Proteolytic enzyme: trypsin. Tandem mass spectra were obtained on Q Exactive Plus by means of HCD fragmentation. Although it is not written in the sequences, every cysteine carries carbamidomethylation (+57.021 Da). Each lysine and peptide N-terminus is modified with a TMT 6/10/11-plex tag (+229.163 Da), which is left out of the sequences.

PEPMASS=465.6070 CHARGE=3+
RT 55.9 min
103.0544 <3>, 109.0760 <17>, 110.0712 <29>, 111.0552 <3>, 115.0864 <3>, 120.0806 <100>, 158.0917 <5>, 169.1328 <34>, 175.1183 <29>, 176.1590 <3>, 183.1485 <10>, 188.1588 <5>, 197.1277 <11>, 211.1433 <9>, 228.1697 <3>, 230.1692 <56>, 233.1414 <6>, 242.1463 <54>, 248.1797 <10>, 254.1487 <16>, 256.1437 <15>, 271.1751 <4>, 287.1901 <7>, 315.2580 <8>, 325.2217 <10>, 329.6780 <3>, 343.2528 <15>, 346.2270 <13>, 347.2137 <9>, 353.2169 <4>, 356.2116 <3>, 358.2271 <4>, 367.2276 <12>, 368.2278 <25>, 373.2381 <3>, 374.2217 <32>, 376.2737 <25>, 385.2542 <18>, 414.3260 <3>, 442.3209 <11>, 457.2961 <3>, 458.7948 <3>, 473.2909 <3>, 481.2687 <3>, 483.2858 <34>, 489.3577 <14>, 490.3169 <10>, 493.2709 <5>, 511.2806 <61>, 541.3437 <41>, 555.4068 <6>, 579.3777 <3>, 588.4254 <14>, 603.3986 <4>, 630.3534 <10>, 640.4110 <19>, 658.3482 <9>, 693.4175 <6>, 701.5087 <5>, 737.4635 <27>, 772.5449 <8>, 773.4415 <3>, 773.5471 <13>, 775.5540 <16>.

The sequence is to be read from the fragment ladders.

The 3+ precursor at m/z 465.6070 corresponds to a neutral mass of 1393.799 Da.

y series (read from the C-terminus; start 19.018, water plus a proton):
y1 175.1183: +156.1005 = R
y3 385.2542: +210.1359 = a gap (could be L/I + P, in either order)
y? 541.3437: +156.0895 = a gap (could be R, or G + V, in either order)
y? 640.4110: +99.0673 = V
y? 737.4635: +97.0525 = P
From: last y ion; to: whole peptide (MH+); difference: 657.34 = a gap of unknown composition

b series from the N-terminal end, starting value H+ (1.007):
b1 287.1901: +286.1828 = G with the terminal +229.16
b2 374.2217: +87.0316 = S
b3 511.2806: +137.0589 = H
b4 658.3482: +147.0676 = F

The steps fix GSHFPV<gap 156.0895><gap 210.1359>R, where a mass stands for residues that they leave open.

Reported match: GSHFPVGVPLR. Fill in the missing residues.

156.0895: GV, 156.090 by calculation
210.1359: PL, 210.137 by calculation
The whole peptide comes to 1393.803 Da, against 1393.799 measured.

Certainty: 99%
Peak identities: F immonium = 120.0806, b3 = 511.2806, intact tag = 230.1692, y5 = 541.3437, internal-PV-CO = 169.1328, a3 = 483.2858, b2 = 374.2217, H immonium = 110.0712, y1 = 175.1183, y7 = 737.4635, y3-NH3 = 368.2278, y6 = 640.4110, y3 = 385.2542, internal-PVG = 254.1487, b3²⁺ = 256.1437, a2 = 346.2270, internal-PV = 197.1277, internal-PL-CO = 183.1485, a4 = 630.3534, b4 = 658.3482, internal-PL = 211.1433, b1 = 287.1901, b3-H2O = 493.2709, y1-NH3 = 158.0917, internal-PVGV = 353.2169, y5²⁺ = 271.1751, b4²⁺ = 329.6780, b2-H2O = 356.2116